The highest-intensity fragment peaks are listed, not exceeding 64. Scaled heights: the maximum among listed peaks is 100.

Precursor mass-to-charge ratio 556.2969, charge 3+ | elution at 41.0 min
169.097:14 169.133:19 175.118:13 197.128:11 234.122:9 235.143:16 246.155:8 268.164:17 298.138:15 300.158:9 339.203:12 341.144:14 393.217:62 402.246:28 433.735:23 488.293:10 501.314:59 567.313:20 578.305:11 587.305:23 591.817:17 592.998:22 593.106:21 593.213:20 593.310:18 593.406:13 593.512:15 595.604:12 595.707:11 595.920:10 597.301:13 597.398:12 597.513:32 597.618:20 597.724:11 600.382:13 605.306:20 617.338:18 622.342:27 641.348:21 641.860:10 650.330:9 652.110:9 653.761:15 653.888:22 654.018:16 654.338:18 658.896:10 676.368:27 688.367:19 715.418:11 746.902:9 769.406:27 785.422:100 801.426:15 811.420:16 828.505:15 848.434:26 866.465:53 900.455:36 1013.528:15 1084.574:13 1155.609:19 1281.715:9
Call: VSEPVAALDPAEK[GG]AR (0.99)
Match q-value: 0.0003
Protein's organism: Mus musculus
Measured neutral mass: 1665.869 Da
Residues whose order the peaks leave open: V1-E3, P4-V5
Fragment ions:
175.12,y1
246.16,y2
488.29,y3
617.34,y4
688.37,y5
785.42,y6
393.22,y6^2+
900.46,y7
1013.53,y8
1084.57,y9
1155.61,y10
578.31,y10^2+
676.37,y12^2+
654.34,b7
169.10,b2-H2O
298.14,b3-H2O
268.16,int(PVA)
339.20,int(PVAA)
567.31,int(PVAALD)

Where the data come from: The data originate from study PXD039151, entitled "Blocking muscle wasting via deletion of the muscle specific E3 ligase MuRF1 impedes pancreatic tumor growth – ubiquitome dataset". The sample under study is from Mus musculus. The sample: material: tibialis anterior muscle (pooled); extract: diGly (K-ε-GG) ubiquitin remnant peptide enrichment. Proteins were cut into peptides with trypsin. Acquisition: HCD on Orbitrap Fusion Lumos.